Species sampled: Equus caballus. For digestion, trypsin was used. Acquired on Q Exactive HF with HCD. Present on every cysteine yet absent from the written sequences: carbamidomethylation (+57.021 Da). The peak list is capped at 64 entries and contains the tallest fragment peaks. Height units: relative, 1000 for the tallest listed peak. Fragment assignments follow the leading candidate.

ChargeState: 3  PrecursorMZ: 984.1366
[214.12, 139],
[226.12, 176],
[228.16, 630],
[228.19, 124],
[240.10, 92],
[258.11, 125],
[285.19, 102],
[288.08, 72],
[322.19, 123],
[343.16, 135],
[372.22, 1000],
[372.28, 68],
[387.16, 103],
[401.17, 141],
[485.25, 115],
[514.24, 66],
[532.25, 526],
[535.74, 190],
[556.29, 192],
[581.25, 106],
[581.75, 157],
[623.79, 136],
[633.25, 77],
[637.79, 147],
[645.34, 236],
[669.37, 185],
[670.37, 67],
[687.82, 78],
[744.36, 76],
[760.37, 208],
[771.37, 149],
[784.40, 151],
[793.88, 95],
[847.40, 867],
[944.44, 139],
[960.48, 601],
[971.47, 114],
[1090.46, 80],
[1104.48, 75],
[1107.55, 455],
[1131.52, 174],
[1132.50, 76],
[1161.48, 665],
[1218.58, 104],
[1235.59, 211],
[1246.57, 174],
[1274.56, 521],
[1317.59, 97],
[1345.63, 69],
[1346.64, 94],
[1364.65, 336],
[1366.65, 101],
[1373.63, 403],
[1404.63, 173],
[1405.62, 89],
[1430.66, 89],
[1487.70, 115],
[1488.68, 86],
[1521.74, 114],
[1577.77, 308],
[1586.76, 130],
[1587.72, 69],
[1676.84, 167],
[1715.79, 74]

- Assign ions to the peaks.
    372.22 y3
  847.40 y7
  1161.48 b10
  960.48 y8
  532.25 y4
  1274.56 b11
  1107.55 y9
  1373.63 b12
  1364.65 y11
  1577.77 y14
  645.34 y5
  760.37 y6
  556.29 b5
  669.37 b6
  226.12 PQ internal
  1246.57 a11
  1676.84 y15
  784.40 b7
  637.79 b11++
  944.44 b8
  214.12 VGG internal
  343.16 GGVE internal
  1586.76 b15
  258.11 EQ internal
  322.19 b3
  485.25 b4
  1487.70 b14
  581.25 b10++
  1218.58 y10-NH3
  793.88 b15++
  1346.64 y11-H2O
  240.10 EQ-H2O internal
  1430.66 b13
  1132.50 y20-H2O++
  1104.48 b9
  1715.79 b16
  514.24 y4-H2O

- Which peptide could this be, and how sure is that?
  #1 AIHYALDCCGIVGGVEQFISDICPQK (confidence 99%)

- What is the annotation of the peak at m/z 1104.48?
  Assignment for m/z 1104.48: b9, i.e. the first 9 residues (AIHYALDCC), charge 1+.

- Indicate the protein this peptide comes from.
  Tetraspanin (CD9, A0A9L0S9I6), residues 185 to 210.